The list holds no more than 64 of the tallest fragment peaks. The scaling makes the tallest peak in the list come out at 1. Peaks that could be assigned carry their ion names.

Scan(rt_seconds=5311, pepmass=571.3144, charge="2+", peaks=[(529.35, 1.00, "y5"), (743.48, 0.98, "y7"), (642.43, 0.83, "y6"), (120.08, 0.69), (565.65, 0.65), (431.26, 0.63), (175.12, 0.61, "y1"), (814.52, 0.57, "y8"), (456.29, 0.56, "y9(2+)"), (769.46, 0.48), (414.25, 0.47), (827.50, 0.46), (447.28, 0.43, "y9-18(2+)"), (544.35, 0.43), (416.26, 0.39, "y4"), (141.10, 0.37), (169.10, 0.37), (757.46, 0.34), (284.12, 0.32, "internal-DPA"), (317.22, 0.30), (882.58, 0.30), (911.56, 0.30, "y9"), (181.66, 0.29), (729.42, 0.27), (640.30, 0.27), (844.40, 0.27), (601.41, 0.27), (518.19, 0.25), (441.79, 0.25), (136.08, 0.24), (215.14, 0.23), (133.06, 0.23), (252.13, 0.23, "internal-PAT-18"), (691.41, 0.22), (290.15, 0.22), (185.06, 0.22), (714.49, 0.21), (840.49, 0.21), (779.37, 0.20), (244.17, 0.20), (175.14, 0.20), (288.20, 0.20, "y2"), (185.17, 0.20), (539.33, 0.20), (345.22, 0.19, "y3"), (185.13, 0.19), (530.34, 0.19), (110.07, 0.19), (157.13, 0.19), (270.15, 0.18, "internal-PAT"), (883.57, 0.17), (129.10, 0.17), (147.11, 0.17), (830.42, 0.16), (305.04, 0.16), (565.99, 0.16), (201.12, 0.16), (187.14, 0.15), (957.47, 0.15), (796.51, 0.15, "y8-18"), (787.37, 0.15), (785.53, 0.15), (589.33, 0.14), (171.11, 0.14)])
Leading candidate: DDPATLIAGIR
Est. probability: 99%
Next best: -
Modified residues: none; Calculated mass: 1140.6139 Da; Precursor mass error: +0.3 ppm; Backbone bonds with an ion: 9 of 10; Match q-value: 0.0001

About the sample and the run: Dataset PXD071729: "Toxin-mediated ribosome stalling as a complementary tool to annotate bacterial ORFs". Sampled organism(s): Mycobacterium tuberculosis H37Rv. The digest was prepared with trypsin. MS instrument: Orbitrap Eclipse.